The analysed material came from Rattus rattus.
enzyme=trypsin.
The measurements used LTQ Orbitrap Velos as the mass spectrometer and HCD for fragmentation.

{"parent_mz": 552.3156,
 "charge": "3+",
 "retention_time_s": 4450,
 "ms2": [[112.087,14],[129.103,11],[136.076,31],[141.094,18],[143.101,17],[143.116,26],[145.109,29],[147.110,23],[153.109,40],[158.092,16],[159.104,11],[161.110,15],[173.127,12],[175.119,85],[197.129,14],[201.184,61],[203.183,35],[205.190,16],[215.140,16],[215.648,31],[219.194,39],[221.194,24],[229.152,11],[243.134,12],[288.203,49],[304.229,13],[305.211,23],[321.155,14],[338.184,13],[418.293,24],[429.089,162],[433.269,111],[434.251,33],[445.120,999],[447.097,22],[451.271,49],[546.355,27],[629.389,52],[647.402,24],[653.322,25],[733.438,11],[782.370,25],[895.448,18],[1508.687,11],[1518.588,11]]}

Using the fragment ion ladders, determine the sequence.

The precursor at m/z 552.3156 with charge 3+ has a neutral mass of 1653.925 Da.

The y ions, taken from the C-terminus, build up from water plus a proton (19.018):
y1 175.119: +156.101 = R
y2 338.184: +163.065 = Y
y3 451.271: +113.087 = L/I
y5 653.322: +202.051 = a gap that fits D + S (order open)
y6 782.370: +129.048 = E
y7 895.448: +113.078 = L/I
Remaining mass between the last y ion and MH+: 759.48 = an unread stretch

From the N-terminus, the b series, with one proton (1.007) as its origin:
b1 433.269: +432.262 = Q with the terminal +304.21
b2 546.355: +113.086 = L/I
b3 647.402: +101.047 = T

Joining the ladders at b 647.402 and y 895.448: 113.09 = L/I

Sequence with mass gaps: (itraq8)-QLTLLE(202.051 Da)LYR. Read L as L or I.

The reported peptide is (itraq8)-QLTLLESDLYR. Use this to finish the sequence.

The gap of 202.051 is SD, calculated 202.059.
Total: 1653.924 Da calculated, 1653.925 Da from the precursor.

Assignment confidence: near certain
Peak assignments: 175.119 y1, 338.184 y2, 451.271 y3, 653.322 y5, 782.370 y6, 895.448 y7, 433.269 b1, 546.355 b2, 647.402 b3, 158.092 y1-NH3, 321.155 y2-NH3, 434.251 y3-NH3, 629.389 b3-H2O, 112.087 immonium R-NH3, 136.076 immonium Y, 305.211 cleaved tag